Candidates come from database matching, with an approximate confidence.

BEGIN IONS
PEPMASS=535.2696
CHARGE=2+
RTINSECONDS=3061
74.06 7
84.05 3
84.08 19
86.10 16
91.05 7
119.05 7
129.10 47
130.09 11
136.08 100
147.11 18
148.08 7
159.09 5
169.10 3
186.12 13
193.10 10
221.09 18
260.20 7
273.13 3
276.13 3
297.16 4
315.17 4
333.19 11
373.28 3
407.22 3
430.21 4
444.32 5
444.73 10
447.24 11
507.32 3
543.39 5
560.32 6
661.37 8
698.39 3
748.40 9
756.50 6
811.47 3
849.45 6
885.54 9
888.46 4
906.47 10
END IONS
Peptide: YGTSTLNWK, secure, 99%
Modifications: none | Error: +0.6 ppm | Cleavages seen: 8 of 8 | Source protein: Putative lipoprotein (PBR_2359, D8DU84) | Measured neutral mass: 1068.525 Da | Stretches of unproven order: none
Explained peaks:
136.08	imm(Y)
129.10	y1-18
84.08	imm(K-17)
221.09	b2
147.11	y1
86.10	imm(L/I)
447.24	y3
130.09	y1-17
333.19	y2
193.10	a2
444.73	y8-18^2
906.47	y8
748.40	y6
661.37	y5
74.06	imm(T)
560.32	y4
849.45	y7
159.09	imm(W)
888.46	y8-18
430.21	y3-17
Likely also present: GKENVVALLK (2+, m/z 535.83): b2 186.12, y2 260.20, b3 315.17, y3 373.28, y4 444.32, y5 543.39, b7 698.39, y7 756.50, b8 811.47, y8 885.54

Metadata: This sample is of Segatella baroniae B14 origin. Recorded for this sample: strain: B14; material: cells; medium: M2-B. The digest was prepared with trypsin. The mass spectrometer used was Q Exactive HF, with HCD as the fragmentation method.